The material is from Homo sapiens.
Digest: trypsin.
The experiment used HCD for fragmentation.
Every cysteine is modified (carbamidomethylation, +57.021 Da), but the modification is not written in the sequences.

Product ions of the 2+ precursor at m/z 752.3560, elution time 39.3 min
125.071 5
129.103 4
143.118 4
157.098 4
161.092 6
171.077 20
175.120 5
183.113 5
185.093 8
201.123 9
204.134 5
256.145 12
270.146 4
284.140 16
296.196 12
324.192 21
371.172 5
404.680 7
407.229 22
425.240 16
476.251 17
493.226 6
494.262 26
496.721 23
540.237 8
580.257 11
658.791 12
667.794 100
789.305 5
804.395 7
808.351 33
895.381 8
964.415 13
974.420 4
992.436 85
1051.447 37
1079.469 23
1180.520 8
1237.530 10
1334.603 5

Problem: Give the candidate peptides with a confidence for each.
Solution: (-17.03)-QLVTSPSPMSSSDGK - very high

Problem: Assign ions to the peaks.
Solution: y1-H2O (129.103) | SP-CO internal (157.098) | VT-H2O internal (183.113) | SP internal (185.093) | VT internal (201.123) | y2 (204.134) | a3 (296.196) | b3 (324.192) | y8++ (404.680) | b4-H2O (407.229) | b4 (425.240) | y5 (493.226) | b5-H2O (494.262) | y10++ (496.721) | y11++ (540.237) | y6 (580.257) | y8 (808.351) | y9 (895.381) | y10-H2O (974.420) | y10 (992.436) | y11 (1079.469) | y12 (1180.520)

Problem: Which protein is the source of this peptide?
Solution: DNA-binding protein RFX7 (RFX7, Q2KHR2), residues 375 to 389.